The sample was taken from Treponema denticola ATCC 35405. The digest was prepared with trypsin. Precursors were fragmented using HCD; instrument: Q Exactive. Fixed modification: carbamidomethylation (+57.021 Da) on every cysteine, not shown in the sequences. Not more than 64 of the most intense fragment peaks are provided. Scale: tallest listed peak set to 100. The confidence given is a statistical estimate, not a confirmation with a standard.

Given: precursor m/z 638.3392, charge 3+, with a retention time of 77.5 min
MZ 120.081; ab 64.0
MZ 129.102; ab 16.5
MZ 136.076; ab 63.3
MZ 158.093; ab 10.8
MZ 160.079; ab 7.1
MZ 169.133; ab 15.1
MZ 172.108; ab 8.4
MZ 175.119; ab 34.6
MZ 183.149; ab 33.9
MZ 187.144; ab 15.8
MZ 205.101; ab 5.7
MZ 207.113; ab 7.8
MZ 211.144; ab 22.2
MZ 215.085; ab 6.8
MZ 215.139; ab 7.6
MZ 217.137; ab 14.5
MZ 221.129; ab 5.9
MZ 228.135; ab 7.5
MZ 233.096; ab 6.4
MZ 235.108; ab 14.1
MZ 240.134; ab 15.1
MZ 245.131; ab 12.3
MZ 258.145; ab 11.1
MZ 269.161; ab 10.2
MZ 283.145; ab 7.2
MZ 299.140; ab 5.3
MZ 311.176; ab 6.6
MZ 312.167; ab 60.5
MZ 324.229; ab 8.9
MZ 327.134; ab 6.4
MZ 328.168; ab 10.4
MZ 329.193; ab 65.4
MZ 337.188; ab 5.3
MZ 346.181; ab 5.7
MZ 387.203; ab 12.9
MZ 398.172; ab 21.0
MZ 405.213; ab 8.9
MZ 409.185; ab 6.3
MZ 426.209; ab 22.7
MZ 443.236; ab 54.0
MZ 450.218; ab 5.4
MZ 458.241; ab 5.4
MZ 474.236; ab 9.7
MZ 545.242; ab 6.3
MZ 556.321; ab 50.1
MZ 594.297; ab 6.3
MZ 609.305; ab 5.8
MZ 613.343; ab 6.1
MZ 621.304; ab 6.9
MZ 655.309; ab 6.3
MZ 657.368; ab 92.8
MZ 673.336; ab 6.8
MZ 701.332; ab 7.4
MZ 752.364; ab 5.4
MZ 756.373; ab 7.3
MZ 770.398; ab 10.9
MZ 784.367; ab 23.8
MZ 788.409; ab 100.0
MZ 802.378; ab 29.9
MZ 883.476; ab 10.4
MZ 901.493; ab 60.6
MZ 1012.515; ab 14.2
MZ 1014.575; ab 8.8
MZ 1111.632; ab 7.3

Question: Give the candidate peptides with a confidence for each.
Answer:
1) EKAYYFPIIMTLNPGR - firm, 99%

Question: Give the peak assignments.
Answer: 788.409 [y7] | 657.368 [y6] | 329.193 [y3] | 120.081 [F immonium] | 136.076 [Y immonium] | 901.493 [y8] | 312.167 [y3-NH3] | 443.236 [y4] | 556.321 [y5] | 175.119 [y1] | 183.149 [internal-PI-CO] | 802.378 [b6] | 784.367 [b6-H2O] | 426.209 [y4-NH3] | 211.144 [internal-PI] | 398.172 [internal-AYY] | 187.144 [internal-TL-CO] | 240.134 [b2-H2O] | 217.137 [internal-IM-CO] | 1012.515 [b8] | 235.108 [internal-AY] | 245.131 [internal-IM] | 258.145 [b2] | 770.398 [y7-H2O] | 158.093 [y1-NH3] | 883.476 [y8-H2O] | 328.168 [internal-IMT-H2O] | 474.236 [b4-H2O] | 324.229 [internal-PII] | 1014.575 [y9] | 207.113 [internal-AY-CO] | 215.139 [internal-TL] | 228.135 [internal-LN] | 1111.632 [y10] | 215.085 [internal-MT-H2O] | 233.096 [internal-MT] | 327.134 [internal-YY] | 655.309 [b5] | 545.242 [internal-AYYF] | 205.101 [internal-MT-CO] | 346.181 [internal-IMT] | 450.218 [b7++] | 299.140 [internal-YY-CO]

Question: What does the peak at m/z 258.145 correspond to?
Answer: You are looking at b2 at m/z 258.145, which corresponds to the first 2 residues (EK), charge 1+.

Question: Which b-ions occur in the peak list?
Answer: b2, b5, b6, b7 and b8.

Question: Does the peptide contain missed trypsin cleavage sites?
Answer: 1 altogether: after K2.

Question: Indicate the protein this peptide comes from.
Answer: LysM domain protein (TDE_0018, Q73RR7), residues 90 to 105.